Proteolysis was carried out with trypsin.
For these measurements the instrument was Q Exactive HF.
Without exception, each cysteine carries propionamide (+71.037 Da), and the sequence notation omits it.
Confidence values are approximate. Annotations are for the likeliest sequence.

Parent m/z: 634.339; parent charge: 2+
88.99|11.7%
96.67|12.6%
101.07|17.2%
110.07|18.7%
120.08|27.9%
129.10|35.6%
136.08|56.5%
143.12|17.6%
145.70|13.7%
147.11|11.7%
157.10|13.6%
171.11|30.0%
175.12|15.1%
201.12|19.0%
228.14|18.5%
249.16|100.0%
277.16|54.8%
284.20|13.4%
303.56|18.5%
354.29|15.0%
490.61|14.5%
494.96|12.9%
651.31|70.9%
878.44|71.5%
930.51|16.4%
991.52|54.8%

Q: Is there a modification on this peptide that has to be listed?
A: No.

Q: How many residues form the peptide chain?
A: A total of 11 residues.

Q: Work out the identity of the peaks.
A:
| m/z | ion |
|---|---|
| 136.08 | imm. Y |
| 143.12 | internal LG-28 |
| 171.11 | internal LG |
| 175.12 | y1 |
| 228.14 | internal LGG |
| 249.16 | a2 |
| 277.16 | b2 |
| 651.31 | y5 |
| 878.44 | y8 |
| 991.52 | y9 |

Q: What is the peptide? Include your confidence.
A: LYLGGLPSEYR
Confidence: 99%
Not ruled out: n/a